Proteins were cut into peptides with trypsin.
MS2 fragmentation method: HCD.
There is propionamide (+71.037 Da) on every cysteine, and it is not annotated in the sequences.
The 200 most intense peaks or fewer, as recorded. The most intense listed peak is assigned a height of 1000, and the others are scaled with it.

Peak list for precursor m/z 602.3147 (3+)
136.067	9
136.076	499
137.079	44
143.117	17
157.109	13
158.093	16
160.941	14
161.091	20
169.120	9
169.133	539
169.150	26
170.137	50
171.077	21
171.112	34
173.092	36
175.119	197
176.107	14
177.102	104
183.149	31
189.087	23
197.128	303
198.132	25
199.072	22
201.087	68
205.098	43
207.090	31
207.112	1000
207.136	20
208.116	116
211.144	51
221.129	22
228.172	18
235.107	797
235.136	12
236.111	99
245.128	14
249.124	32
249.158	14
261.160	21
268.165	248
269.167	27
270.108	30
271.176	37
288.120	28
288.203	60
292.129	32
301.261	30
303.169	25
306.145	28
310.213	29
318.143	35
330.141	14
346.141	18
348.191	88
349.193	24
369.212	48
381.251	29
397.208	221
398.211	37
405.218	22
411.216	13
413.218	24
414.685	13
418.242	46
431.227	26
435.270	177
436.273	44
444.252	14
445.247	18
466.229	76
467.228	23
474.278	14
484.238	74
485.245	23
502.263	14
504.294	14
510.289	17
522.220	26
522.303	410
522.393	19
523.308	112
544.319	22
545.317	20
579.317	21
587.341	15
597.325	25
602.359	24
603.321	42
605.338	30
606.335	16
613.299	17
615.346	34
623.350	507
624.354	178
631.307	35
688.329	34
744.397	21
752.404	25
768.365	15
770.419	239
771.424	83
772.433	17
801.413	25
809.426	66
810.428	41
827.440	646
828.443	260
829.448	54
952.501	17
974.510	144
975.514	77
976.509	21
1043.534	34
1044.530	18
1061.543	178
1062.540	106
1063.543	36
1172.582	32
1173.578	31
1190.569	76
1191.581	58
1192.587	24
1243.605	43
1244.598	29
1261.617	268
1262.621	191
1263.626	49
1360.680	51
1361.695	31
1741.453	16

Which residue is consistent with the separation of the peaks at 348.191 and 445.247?
Difference 97.056, in line with proline (P) (residue mass 97.053).

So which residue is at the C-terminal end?
R, arginine.

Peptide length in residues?
Length: 16 residues.

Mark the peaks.
175.119 [y1+] | 288.203 [y2+] | 435.270 [y3+] | 522.303 [y4+] | 623.350 [y5+] | 770.419 [y6+] | 827.440 [y7+] | 974.510 [y8+] | 1061.543 [y9+] | 1190.569 [y10+] | 1261.617 [y11+] | 631.307 [y11++] | 1360.680 [y12+] | 235.107 [b2+] | 348.191 [b3+] | 445.247 [b4+] | 544.319 [b5+] | 615.346 [b6+] | 744.397 [b7+] | 157.109 [y1-H2O+] | 158.093 [y1-NH3+] | 271.176 [y2-NH3+] | 418.242 [y3-NH3+] | 504.294 [y4-H2O+] | 605.338 [y5-H2O+] | 303.169 [y5-H2O++] | 752.404 [y6-H2O+] | 809.426 [y7-H2O+] | 405.218 [y7-H2O++] | 1043.534 [y9-H2O+] | 1172.582 [y10-H2O+] | 1243.605 [y11-H2O+] | 207.112 [a2+] | 143.117 [internal VA-CO] | 161.091 [internal TS-CO] | 169.133 [internal PV-CO] | 171.077 [internal TS-H2O] | 171.112 [internal VA] | 173.092 [internal AE-CO] | 177.102 [internal FG-CO] | 183.149 [internal LP-CO] | 189.087 [internal TS] | 197.128 [internal PV] | 201.087 [internal AE] | 205.098 [internal FG] | 211.144 [internal LP] | 221.129 [internal FT-CO] | 249.124 [internal FT] | 261.160 [internal FL] | 268.165 [internal PVA] | 270.108 [internal AES-H2O] | 288.120 [internal AES] | 292.129 [internal SFG] | 306.145 [internal GFT] | 310.213 [internal LPV] | 381.251 [internal LPVA] | 397.208 [internal PVAE] | 484.238 [internal PVAES] | 136.076 [imm(Y)] | 137.079 [imm(Y) M+1] | 170.137 [internal PV-CO M+1] | 198.132 [internal PV M+1] | 208.116 [a2+ M+1] | 236.111 [b2+ M+1] | 269.167 [internal PVA M+1] | 349.193 [b3+ M+1] | 398.211 [internal PVAE M+1] | 436.273 [y3+ M+1] | 485.245 [internal PVAES M+1] | 523.308 [y4+ M+1] | 624.354 [y5+ M+1] | 771.424 [y6+ M+1] | 772.433 [y6+ M+2] | 810.428 [y7-H2O+ M+1] | 828.443 [y7+ M+1] | 829.448 [y7+ M+2] | 975.514 [y8+ M+1] | 976.509 [y8+ M+2] | 1044.530 [y9-H2O+ M+1] | 1062.540 [y9+ M+1] | 1063.543 [y9+ M+2] | 1173.578 [y10-H2O+ M+1] | 1191.581 [y10+ M+1] | 1192.587 [y10+ M+2] | 1244.598 [y11-H2O+ M+1] | 1262.621 [y11+ M+1] | 1263.626 [y11+ M+2] | 1361.695 [y12+ M+1]

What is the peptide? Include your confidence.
{"AYLPVAESFGFTSFLR": "99%"}

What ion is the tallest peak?
The ion a2+ gives the peak at m/z 207.112; it corresponds to the first 2 residues (AY), charge 1+, minus CO.

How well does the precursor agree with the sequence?
Referenced to the computed m/z of 602.3138, the error is +1.5 ppm.

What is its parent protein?
Tr-type G domain-containing protein (PANT1444_LOCUS1157, A0A7S0E0A0, Phaeocystis antarctica), residues 778 to 793.